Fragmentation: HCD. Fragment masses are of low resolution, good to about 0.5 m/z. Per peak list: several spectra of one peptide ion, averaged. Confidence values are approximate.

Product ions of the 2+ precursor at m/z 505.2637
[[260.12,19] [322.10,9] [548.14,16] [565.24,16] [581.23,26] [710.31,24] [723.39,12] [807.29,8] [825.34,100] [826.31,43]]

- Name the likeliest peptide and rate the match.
  - ALDEYASIK, very high

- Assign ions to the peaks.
  260.12 [y2], 581.23 [y5], 710.31 [y6], 825.34 [y7], 807.29 [y7-H2O], 826.31 [y7 M+1]

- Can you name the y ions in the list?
  y2, y5, y6 and y7.

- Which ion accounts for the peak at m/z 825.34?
  What appears at m/z 825.34 is y7, namely the last 7 residues (DEYASIK), charge 1+.